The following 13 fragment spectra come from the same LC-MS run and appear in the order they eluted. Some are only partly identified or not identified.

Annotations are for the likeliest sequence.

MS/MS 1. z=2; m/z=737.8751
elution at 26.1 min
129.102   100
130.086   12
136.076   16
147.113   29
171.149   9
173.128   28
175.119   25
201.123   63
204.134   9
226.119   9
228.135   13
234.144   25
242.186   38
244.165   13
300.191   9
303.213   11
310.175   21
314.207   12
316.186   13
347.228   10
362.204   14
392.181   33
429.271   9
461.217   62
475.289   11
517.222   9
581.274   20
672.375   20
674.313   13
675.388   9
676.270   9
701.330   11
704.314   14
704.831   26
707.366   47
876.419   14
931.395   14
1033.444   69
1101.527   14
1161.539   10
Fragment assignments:
147.11 → y1 +K
204.13 → y2 +G
461.22 → y4 +PC(cam)
1033.44 → y9
517.22 → y9^2
1161.54 → y10 +K
581.27 → y10^2
201.12 → b2 +TV
314.21 → b3 +I
129.10 → y1-18
130.09 → y1-17
173.13 → a2
Match: TVIKPESC(cam)VPC(cam)GK - 99%
Error: +2.5 ppm; Residues the ladder does not order: T1-V2, P5-V9, P10-C11

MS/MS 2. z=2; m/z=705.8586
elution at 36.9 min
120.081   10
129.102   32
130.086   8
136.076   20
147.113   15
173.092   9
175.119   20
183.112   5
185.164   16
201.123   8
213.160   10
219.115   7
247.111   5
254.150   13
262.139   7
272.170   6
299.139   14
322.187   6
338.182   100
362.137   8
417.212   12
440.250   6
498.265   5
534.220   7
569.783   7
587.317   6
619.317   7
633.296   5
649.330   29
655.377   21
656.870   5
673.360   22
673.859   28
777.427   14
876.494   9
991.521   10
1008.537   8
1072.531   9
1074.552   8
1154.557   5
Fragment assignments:
175.12 → y1 +R
338.18 → y2 +Y
649.33 → y5 +PVD
777.43 → y6 +K
876.49 → y7 +V
991.52 → y8 +D
569.78 → y9^2 +M(ox)
619.32 → y10^2 +V
173.09 → b2 +AT
534.22 → b5 +VM(ox)D
633.30 → b6 +V
1072.53 → b10
1074.55 → y9-64
587.32 → y10-64^2
254.15 → b3-18
1008.54 → b10-64
673.36 → p-64^2
183.11 → TV-18 internal
201.12 → TV internal
219.12 → VM(ox)-28 internal
247.11 → VM(ox) internal
362.14 → VM(ox)D internal
440.25 → DVKP internal
136.08 → imm. Y
673.86 → p-64^2+i
Match: ATVM(ox)DVKPVDYR as its M+1 isotope - 90%
Residues the ladder does not order: A1-T2, P8-D10

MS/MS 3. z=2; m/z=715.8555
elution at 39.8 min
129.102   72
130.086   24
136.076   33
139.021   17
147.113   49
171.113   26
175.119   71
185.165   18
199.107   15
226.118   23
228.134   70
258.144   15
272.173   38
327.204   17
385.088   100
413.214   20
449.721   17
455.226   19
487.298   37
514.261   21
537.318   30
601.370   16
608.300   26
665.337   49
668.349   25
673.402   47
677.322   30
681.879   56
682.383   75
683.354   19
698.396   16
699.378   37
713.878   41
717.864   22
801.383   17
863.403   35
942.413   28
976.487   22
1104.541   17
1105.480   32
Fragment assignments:
147.11 → y1 +K
413.21 → y3 +HE
514.26 → y4 +T
677.32 → y5 +Y
863.40 → y6 +W
976.49 → y7 +L
1104.54 → y8 +Q
665.34 → y10^2 +PQ
199.11 → b2 +TP
455.23 → b4 +QQ
129.10 → y1-18
130.09 → y1-17
258.14 → y2-18
171.11 → a2
136.08 → imm. Y
Match: TPQQLWYTHEK - 99%
Error: -1.8 ppm; Residues the ladder does not order: H9-E10

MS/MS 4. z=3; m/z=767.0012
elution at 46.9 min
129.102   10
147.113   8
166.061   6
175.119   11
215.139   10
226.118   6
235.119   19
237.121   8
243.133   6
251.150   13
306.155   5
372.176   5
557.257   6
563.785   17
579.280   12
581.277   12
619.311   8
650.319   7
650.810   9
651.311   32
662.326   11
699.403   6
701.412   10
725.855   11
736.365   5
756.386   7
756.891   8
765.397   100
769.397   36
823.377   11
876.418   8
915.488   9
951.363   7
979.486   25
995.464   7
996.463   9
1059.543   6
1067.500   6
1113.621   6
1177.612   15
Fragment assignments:
147.11 → y1 +K
823.38 → y8
951.36 → b7
129.10 → y1-18
Match: M(ox)SEHYWTPQSNVSNETSTGK - 60%; else anything else - 40%

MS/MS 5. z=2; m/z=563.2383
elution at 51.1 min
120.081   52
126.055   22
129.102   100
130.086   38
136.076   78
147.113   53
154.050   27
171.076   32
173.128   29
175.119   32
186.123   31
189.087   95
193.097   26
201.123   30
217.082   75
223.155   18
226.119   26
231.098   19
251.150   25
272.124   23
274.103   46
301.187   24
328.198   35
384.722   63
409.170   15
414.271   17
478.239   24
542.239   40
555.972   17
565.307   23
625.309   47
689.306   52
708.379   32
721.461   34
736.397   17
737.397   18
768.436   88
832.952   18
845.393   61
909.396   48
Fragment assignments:
175.12 → y1 +R
542.24 → y4 +GM(ox)Y
689.31 → y5 +F
909.40 → y7 +GY
217.08 → b2 +SE
274.10 → b3 +G
478.24 → y4-64
625.31 → y5-64
845.39 → y7-64
189.09 → a2
120.08 → imm. F
136.08 → imm. Y
Match: SEGYFGM(ox)YR - 99%
Error: +2.1 ppm; Residues the ladder does not order: S1-E2, G6-Y8

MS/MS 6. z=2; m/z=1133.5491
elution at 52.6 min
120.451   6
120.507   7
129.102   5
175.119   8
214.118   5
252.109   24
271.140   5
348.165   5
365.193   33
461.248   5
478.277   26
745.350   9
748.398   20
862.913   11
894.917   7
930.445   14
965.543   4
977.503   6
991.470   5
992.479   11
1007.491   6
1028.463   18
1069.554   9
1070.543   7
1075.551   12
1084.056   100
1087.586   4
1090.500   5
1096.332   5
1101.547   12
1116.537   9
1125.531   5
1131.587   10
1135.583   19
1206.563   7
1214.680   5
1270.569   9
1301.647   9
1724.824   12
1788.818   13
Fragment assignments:
1788.82 → y16
894.92 → y16^2
252.11 → b2 +NH
365.19 → b3 +I
478.28 → b4 +L
129.10 → y1-18
1724.82 → y16-64
862.91 → y16-64^2
348.17 → b3-17
461.25 → b4-17
1101.55 → p-64^2
Match: NHILPPM(ox)DHSTISLQM(ox)GTNK - 60%; else anything else - 40%

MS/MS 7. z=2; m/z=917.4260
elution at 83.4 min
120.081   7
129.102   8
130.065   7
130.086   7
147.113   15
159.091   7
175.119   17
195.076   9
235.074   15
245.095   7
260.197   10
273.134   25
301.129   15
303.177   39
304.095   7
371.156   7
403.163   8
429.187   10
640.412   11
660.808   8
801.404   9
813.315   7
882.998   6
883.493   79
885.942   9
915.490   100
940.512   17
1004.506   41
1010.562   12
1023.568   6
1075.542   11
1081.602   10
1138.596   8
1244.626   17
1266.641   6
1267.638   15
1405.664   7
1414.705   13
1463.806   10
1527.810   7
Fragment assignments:
147.11 → y1 +K
260.20 → y2 +L
1004.51 → y9
1075.54 → y10 +A
1405.66 → y13 +DNT
301.13 → b2 +NW
429.19 → b3 +Q
129.10 → y1-18
130.09 → y1-17
940.51 → y9-64
813.32 → b7-17
273.13 → a2
159.09 → imm. W
Match: NWQDNTAPM(ox)GNDTILK - 90%
Error: +0.6 ppm; Residues the ladder does not order: N1-W2, D4-T6, P8-I14

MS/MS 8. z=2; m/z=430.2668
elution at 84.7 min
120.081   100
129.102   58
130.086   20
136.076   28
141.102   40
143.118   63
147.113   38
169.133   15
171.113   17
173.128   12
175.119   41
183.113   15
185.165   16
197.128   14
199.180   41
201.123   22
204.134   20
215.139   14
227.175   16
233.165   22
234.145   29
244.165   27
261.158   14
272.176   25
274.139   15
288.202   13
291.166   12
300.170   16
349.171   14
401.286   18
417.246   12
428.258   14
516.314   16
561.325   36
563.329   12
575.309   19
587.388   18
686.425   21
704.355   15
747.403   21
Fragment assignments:
147.11 → y1 +K
171.11 → b2 +GL
129.10 → y1-18
130.09 → y1-17
143.12 → a2
Match: GLVSIKDK - 40%; else anything else - 60%

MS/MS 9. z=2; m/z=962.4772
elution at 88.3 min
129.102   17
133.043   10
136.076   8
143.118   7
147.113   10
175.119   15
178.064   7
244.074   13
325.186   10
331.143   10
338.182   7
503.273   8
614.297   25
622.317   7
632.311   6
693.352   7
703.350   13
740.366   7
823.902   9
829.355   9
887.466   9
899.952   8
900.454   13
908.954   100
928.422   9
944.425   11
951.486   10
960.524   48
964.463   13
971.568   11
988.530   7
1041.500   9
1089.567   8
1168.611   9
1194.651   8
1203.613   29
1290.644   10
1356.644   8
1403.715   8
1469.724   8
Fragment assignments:
175.12 → y1 +R
338.18 → y2 +Y
829.36 → y6
928.42 → y7 +V
1041.50 → y8 +L
1356.64 → y11 +SEV
136.08 → imm. Y
Match: ATAPVQSEVLVM(ox)QSEYR - 90%
Error: -0.5 ppm; Residues the ladder does not order: A1-Q6, S7-V9, M12-E15

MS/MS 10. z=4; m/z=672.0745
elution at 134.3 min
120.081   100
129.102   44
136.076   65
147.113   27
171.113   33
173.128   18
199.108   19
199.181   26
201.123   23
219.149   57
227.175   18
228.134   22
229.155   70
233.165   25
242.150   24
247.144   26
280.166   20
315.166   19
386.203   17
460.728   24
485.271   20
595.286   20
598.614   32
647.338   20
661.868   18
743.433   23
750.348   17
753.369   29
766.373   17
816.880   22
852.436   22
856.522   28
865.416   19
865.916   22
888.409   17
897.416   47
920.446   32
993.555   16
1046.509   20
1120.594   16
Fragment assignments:
147.11 → y1 +K
1046.51 → y7
897.42 → y14^2
598.61 → y14^3
247.14 → b2 +VF
595.29 → b6
129.10 → y1-18
865.42 → y14-64^2
888.41 → y14-18^2
219.15 → a2
120.08 → imm. F
136.08 → imm. Y
865.92 → y14-64^2+i
Match: VFGAGYPSLPTM(ox)TVSDWYEQHRK - 60%; else anything else - 40%

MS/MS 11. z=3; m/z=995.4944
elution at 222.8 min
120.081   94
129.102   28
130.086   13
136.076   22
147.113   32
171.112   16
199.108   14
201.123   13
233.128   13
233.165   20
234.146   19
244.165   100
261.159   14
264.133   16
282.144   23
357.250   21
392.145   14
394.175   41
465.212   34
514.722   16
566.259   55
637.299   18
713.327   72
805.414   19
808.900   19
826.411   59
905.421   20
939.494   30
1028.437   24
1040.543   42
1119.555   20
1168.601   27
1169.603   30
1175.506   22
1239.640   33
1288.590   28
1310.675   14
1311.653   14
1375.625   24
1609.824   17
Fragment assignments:
147.11 → y1 +K
234.15 → y2 +S
394.18 → y3 +C(cam)
465.21 → y4 +A
566.26 → y5 +T
713.33 → y6 +F
826.41 → y7 +L
939.49 → y8 +L
1040.54 → y9 +T
1168.60 → y10 +Q
1239.64 → y11 +A
1310.68 → y12 +A
1609.82 → y15 +PTT
805.41 → y15^2
637.30 → b5
1028.44 → b8 +FED
514.72 → b8^2
1175.51 → b9 +F
1288.59 → b10 +I
1375.63 → b11 +S
129.10 → y1-18
130.09 → y1-17
171.11 → PT-28 internal
199.11 → PT internal
201.12 → IS internal
233.17 → FI-28 internal
261.16 → FI internal
392.15 → FED internal
120.08 → imm. F
1169.60 → y10+i
Match: M(ox)KFDVFEDFISPTTAAQTLLFTAC(cam)SK - 90%
Error: +8.9 ppm; Residues the ladder does not order: M1-V5, F6-D8, P12-T14

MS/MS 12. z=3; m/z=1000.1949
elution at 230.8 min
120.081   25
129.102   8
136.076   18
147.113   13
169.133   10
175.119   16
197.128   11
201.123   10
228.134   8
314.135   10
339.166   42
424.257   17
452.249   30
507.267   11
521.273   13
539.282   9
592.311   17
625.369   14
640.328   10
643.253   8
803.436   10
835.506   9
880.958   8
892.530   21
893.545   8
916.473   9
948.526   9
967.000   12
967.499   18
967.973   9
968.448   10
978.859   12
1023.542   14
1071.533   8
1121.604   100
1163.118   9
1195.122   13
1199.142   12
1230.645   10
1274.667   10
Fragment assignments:
175.12 → y1 +R
880.96 → y14^2
916.47 → y15^2 +A
967.00 → y16^2 +T
1023.54 → y17^2 +L
1121.60 → y19^2 +PV
1195.12 → y20^2 +M(ox)
1230.65 → y21^2 +A
339.17 → b3 +(pyro)-QLN
452.25 → b4 +L
539.28 → b5 +S
1163.12 → y20-64^2
521.27 → b5-18
592.31 → b6-18
197.13 → a2
424.26 → a4
978.86 → p-64^3
201.12 → LS internal
228.13 → LN internal
136.08 → imm. Y
967.50 → y16^2+i
Match: (pyro)-QLNLSAM(ox)PVLTAPQLIGLYIC(cam)EENRR - 90%
Error: +7.1 ppm; Residues the ladder does not order: Q1-N3, P8-V9, P13-R25

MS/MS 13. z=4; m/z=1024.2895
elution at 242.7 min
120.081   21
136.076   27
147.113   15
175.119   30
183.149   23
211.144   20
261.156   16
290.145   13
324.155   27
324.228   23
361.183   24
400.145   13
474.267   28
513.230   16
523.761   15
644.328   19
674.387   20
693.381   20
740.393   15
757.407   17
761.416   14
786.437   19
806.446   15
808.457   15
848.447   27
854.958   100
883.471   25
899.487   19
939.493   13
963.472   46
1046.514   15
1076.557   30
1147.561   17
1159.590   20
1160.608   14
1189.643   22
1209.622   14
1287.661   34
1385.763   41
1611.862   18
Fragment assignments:
175.12 → y1 +R
290.15 → y2 +D
361.18 → y3 +A
474.27 → y4 +L
674.39 → y6 +SI
761.42 → y7 +S
848.45 → y8 +S
963.47 → y9 +D
1076.56 → y10 +L
1189.64 → y11 +L
1385.76 → y13 +PV
693.38 → y13^2
1611.86 → y15 +PE
854.96 → y16^2 +P
883.47 → y17^2 +G
899.49 → b8
1046.51 → b9 +M(ox)
1287.66 → b11 +IQ
183.15 → PI-28 internal
211.14 → PI internal
324.16 → PPE internal
324.23 → PIL internal
120.08 → imm. F
136.08 → imm. Y
Match: QDLTQSLIM(ox)IQPILYAYSFSGPPEPVLLDSSSILADR - 90%
Error: +7.8 ppm; Residues the ladder does not order: Q1-I8, I10-Q11, P12-S20, P23-E24, P25-V26, S32-I33

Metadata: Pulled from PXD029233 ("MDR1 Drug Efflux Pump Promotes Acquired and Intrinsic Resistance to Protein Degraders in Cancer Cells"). Source organism: Homo sapiens. Digestion of the proteins employed trypsin. Fragmentation = HCD.